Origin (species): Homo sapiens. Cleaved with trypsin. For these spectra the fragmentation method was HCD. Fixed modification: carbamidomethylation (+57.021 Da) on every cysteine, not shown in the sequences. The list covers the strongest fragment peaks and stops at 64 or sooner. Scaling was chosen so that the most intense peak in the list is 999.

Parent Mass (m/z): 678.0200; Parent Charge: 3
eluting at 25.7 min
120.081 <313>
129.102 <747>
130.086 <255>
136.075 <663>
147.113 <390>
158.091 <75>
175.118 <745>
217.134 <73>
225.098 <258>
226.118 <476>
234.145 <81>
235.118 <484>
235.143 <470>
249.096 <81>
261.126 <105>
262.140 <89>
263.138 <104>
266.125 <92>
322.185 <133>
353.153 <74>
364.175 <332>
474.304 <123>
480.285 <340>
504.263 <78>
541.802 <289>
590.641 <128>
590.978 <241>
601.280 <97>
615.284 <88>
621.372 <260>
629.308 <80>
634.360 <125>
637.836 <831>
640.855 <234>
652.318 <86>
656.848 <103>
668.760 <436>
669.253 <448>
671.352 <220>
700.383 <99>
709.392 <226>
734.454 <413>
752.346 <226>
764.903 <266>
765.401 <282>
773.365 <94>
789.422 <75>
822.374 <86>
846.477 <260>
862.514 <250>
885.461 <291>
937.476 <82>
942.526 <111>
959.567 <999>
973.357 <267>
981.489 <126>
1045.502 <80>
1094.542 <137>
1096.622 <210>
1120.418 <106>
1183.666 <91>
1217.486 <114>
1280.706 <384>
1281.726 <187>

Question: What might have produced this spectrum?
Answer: YVSHQHPSHPQLFSIVR [0.99]

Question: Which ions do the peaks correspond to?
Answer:
- imm F, 120.08
- imm Y, 136.08
- y1-NH3, 158.09
- y1, 175.12
- int SH, 225.10
- int PQ, 226.12
- int HP, 235.12
- a2, 235.14
- b2, 263.14
- int HQ, 266.13
- int SHQ, 353.15
- y4, 474.30
- y8²⁺, 480.29
- y15³⁺, 590.64
- y15³⁺ iso1, 590.98
- b5, 615.28
- y5, 621.37
- y11²⁺, 640.86
- y12-H2O²⁺, 700.38
- y12²⁺, 709.39
- y6, 734.45
- b6, 752.35
- y13-NH3²⁺, 764.90
- y13-NH3²⁺ iso1, 765.40
- y7, 862.51
- y15²⁺, 885.46
- y8-NH3, 942.53
- y8, 959.57
- y9, 1096.62
- y10, 1183.67
- y11, 1280.71